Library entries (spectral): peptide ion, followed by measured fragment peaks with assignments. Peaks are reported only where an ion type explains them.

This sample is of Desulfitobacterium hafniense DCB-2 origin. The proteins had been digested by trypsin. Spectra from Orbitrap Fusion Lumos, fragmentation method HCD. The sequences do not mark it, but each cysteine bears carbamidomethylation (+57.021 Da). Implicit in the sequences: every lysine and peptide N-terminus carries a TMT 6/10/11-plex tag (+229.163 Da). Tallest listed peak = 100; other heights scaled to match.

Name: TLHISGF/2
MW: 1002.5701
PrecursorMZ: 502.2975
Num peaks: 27
110.073 34 H immonium
120.082 6 F immonium
145.062 2 internal-SG
166.088 14 y(1)
173.131 2 internal-IS-CO
201.126 3 internal-IS
223.110 8 y(2)
223.158 2 internal-LH-CO
230.173 4 intact tag
240.137 1 internal-ISG-H2O
251.153 2 internal-LH
258.148 1 internal-ISG
303.227 3 a(1)
310.143 3 y(3)
331.222 24 b(1)
347.731 2 b(4)(2+)
382.242 4 b(5)-H2O(2+)
391.247 7 b(5)(2+)
410.753 1 b(6)-H2O(2+)
416.312 12 a(2)
419.758 4 b(6)(2+)
426.297 5 b(2)-H2O
444.307 100 b(2)
553.373 26 a(3)
581.368 68 b(3)
666.458 1 a(4)
694.453 2 b(4)
Confidence: near certain, 98%

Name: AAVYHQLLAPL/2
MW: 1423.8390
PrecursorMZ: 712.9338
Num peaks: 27
101.072 5 Q immonium
110.072 37 H immonium
136.077 6 Y immonium
229.156 29 y(2)
230.172 6 intact tag
242.152 4 internal-QL
266.127 8 internal-HQ
300.194 3 y(3)
301.209 4 b(1)
344.253 4 a(2)
355.238 3 internal-QLL
372.248 14 b(2)
386.225 42 b(5)(2+)
429.192 2 internal-YHQ
443.322 4 a(3)
450.254 100 b(6)(2+)
471.317 36 b(3)
498.284 5 b(7)-NH3(2+)
506.797 20 b(7)(2+)
563.339 3 b(8)(2+)
606.386 6 a(4)
634.381 76 b(4)
743.446 7 a(5)
771.441 34 b(5)
899.500 9 b(6)
1012.583 6 b(7)
1125.671 4 b(8)
Confidence: near certain, 99%